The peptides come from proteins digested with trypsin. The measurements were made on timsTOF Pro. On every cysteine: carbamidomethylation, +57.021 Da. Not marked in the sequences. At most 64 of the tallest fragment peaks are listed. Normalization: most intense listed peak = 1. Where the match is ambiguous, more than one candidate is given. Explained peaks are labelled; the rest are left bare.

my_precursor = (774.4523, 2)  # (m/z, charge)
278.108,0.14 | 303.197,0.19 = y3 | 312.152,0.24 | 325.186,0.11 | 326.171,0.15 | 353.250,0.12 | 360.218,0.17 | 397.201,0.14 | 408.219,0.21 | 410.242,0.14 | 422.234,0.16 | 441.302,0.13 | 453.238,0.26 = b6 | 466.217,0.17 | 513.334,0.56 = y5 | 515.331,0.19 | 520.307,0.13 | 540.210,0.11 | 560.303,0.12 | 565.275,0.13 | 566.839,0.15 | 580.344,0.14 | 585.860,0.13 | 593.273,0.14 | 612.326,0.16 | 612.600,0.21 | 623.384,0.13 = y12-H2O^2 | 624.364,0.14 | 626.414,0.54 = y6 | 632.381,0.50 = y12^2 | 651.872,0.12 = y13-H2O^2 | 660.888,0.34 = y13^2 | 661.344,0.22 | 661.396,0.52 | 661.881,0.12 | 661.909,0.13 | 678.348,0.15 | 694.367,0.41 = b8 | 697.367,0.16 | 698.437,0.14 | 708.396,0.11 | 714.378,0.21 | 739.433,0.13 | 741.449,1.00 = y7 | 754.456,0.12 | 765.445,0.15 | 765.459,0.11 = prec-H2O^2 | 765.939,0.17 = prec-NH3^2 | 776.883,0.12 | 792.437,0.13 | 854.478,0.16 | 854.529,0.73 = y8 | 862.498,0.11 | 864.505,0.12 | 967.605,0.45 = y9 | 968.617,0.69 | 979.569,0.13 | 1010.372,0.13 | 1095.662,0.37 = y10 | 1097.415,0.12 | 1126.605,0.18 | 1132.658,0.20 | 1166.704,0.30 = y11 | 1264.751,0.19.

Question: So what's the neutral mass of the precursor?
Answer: The value is 1546.890 Da, the product of (m/z − 1.00728) and 2.

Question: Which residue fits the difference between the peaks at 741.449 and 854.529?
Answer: A residue mass of 113.084, that of leucine or isoleucine (L/I), matches the observed gap of 113.080.

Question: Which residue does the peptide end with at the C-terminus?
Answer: Lysine [K].

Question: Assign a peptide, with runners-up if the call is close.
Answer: AGVGPAQLLDLPLGVK
Confidence: 0.99

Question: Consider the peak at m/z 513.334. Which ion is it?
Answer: Identity of m/z 513.334: y5 - the last 5 residues (PLGVK), charge 1+.

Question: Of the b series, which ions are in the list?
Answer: b6 and b8.